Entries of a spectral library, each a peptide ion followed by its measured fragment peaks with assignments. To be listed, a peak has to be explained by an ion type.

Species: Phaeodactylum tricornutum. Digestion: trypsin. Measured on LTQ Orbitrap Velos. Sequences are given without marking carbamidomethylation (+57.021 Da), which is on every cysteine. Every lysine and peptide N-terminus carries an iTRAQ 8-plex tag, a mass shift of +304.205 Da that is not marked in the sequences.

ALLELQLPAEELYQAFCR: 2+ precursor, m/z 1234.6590
- 112.087 (342) imm. R-NH3
- 136.076 (324) imm. Y
- 158.093 (274) y1-NH3
- 169.097 (357) int PA
- 175.119 (1340) y1
- 242.150 (554) int LQ
- 292.130 (440) int YQ
- 298.139 (1087) int PAE
- 318.122 (931) y2-NH3
- 335.150 (489) y2
- 348.252 (1016) a1
- 356.216 (468) int LLE
- 363.165 (287) int YQA
- 371.192 (287) int ELQ
- 372.174 (244) int EEL
- 376.247 (10000) b1
- 427.182 (1970) int PAEE
- 461.337 (1774) a2
- 465.191 (244) y3-NH3
- 482.218 (353) y3
- 484.277 (310) int LELQ
- 489.331 (5200) b2
- 540.266 (1425) int PAEEL
- 553.254 (688) y4
- 574.419 (679) a3
- 602.414 (2793) b3
- 681.314 (339) y5
- 703.330 (493) int PAEELY
- 703.462 (686) a4
- 731.457 (4062) b4
- 844.374 (491) y6
- 844.543 (1270) b5
- 957.459 (1333) y7
- 972.600 (1549) b6
- 1085.681 (425) b7
- 1086.508 (1225) y8
- 1286.579 (391) y10
- 1366.606 (350) y11-NH3
- 1383.636 (4294) y11
- 1496.724 (1304) y12
- 1607.752 (388) y13-NH3
- 1624.777 (756) y13
- 1737.852 (745) y14
- 1866.907 (520) y15
- 1980.001 (452) y16
Confidence: confident

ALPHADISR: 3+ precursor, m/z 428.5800
- 110.071 (2741) imm. H
- 175.119 (1147) y1
- 207.124 (534) int PH-CO
- 235.119 (986) int PH
- 305.210 (1586) tag ion
- 349.683 (1868) y6++
- 362.225 (4632) b4++
- 375.235 (1679) y3
- 376.247 (6353) b1
- 389.201 (569) y7-H2O++
- 397.742 (1516) b5++
- 398.209 (8792) y7++
- 422.579 (1176) precursor-H2O+++
- 455.257 (2087) b6++
- 461.338 (1039) a2
- 489.330 (10000) b2
- 490.261 (2999) y4
- 561.299 (9002) y5
- 586.384 (1469) b3
- 698.357 (4245) y6
- 795.412 (2504) y7
Confidence: confident

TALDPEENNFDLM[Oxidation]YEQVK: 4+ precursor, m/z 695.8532
- 101.071 (562) imm. Q
- 102.055 (1154) imm. E
- 136.076 (2646) imm. Y
- 227.103 (1143) int PE
- 229.118 (398) int LD
- 244.092 (312) int EN
- 293.113 (654) int YE
- 300.155 (316) int ALD
- 305.209 (1191) tag ion
- 356.145 (837) int PEE
- 376.155 (370) int DLM[Oxidation]
- 406.258 (995) b1
- 451.316 (10000) y1
- 477.296 (1775) b2
- 550.384 (3538) y2
- 590.379 (2178) b3
- 661.417 (1033) y3-NH3
- 678.441 (2355) y3
- 705.406 (8374) b4
- 790.462 (323) y4-NH3
- 807.486 (1448) y4
- 931.505 (1575) b6
- 970.552 (1523) y5
- 1060.547 (666) b7
- 1117.577 (430) y6
Confidence: confident